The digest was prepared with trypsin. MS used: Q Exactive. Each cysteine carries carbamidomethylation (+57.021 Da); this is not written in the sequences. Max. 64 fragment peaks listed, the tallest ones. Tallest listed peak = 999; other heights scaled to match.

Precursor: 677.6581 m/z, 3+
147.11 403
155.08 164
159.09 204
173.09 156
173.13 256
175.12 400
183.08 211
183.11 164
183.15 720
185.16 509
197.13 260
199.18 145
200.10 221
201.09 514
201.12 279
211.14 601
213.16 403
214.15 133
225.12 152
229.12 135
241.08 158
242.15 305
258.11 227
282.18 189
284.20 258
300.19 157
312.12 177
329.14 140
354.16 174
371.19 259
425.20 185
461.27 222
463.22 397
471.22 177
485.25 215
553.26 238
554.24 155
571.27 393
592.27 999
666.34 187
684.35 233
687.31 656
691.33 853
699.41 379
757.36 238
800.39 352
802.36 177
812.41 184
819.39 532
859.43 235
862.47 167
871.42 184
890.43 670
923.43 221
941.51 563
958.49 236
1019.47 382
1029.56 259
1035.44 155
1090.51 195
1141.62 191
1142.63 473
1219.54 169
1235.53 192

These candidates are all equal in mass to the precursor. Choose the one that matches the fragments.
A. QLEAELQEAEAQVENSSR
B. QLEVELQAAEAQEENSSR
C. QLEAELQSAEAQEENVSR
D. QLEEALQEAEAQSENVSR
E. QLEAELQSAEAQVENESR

Candidate A. Matched fragment ions of the b and y series: 14 for A, 5 for B, 7 for C, 12 for D and 7 for E.

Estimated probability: 99%
Peak annotations:
mz,ion
592.27,y5
691.33,y6
890.43,y8
819.39,y7
175.12,y1
463.22,y4
571.27,b5
1019.47,y9
242.15,b2
371.19,b3
553.26,b5-18
684.35,b6
923.43,b8-18
1090.51,y10
666.34,b6-18
425.20,b4-17
812.41,b7
802.36,y7-17
354.16,b3-17
1219.54,y11
554.24,b5-17
225.12,b2-17
329.14,int QEA
214.15,a2